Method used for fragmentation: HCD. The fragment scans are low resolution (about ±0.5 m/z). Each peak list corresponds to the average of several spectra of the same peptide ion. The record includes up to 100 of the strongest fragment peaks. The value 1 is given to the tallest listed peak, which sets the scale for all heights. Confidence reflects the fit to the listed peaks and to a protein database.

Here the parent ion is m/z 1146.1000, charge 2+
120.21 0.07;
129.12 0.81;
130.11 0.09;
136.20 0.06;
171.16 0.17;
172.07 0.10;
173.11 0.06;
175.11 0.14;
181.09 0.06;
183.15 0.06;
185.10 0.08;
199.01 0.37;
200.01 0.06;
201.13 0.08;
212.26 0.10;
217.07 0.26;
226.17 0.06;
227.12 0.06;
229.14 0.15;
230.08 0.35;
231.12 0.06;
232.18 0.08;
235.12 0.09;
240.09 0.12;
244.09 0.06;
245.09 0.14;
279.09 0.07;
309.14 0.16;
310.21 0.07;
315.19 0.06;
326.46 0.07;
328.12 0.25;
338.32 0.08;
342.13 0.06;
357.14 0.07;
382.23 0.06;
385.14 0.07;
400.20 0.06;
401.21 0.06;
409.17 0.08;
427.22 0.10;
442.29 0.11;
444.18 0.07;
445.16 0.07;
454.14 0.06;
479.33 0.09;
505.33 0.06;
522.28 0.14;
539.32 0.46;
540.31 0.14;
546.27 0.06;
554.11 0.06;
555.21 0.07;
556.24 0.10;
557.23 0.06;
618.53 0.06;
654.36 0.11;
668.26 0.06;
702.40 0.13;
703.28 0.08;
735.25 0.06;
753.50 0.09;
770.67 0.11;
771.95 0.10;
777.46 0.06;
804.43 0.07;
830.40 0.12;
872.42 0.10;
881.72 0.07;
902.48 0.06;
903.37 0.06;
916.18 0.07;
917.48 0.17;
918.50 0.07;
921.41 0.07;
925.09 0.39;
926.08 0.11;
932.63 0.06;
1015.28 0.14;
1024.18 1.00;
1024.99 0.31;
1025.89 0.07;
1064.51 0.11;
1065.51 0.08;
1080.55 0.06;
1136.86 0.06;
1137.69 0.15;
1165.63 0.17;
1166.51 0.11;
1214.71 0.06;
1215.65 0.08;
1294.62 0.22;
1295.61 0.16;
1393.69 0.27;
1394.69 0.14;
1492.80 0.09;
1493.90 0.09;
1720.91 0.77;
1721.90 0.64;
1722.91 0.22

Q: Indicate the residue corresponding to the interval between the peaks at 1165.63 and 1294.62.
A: The observed gap, 128.99, agrees with the residue mass of glutamate (E), 129.04.

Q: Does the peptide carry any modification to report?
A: Negative.

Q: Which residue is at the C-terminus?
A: R (arginine).

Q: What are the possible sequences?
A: MIPTKPMVVETFSQYPPLGR
Certainty: 99%
Other possibilities: none

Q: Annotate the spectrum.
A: 120.21 immonium F | 136.20 immonium Y | 175.11 y1+ | 217.07 a2+ | 227.12 b2-H2O+ | 232.18 y2+ | 245.09 b2+ | 328.12 y3-NH3+ | 342.13 b3+ | 442.29 y4+ | 522.28 y5-NH3+ | 539.32 y5+ | 540.31 y5+ iso1 | 668.26 b6+ | 702.40 y6+ | 830.40 y7+ | 917.48 y8+ | 918.50 y8+ iso1 | 925.09 y16++ | 1024.18 y18++ | 1064.51 y9+ | 1065.51 y9+ iso1 | 1080.55 y19++ | 1165.63 y10+ | 1166.51 y10+ iso1 | 1294.62 y11+ | 1295.61 y11+ iso1 | 1393.69 y12+ | 1394.69 y12+ iso1 | 1492.80 y13+ | 1493.90 y13+ iso1 | 1720.91 y15+ | 1721.90 y15+ iso1

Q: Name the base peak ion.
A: m/z 1024.18, ion y18++, the last 18 residues (PTKPMVVETFSQYPPLGR), charge 2+.

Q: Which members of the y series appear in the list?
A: y1, y2, y4, y5, y6, y7, y8, y9, y10, y11, y12, y13, y15, y16, y18 and y19.

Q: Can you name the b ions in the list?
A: b2, b3 and b6.

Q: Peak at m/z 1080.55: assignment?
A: The peak at m/z 1080.55 is assigned to y19++, which represents the last 19 residues (IPTKPMVVETFSQYPPLGR), charge 2+.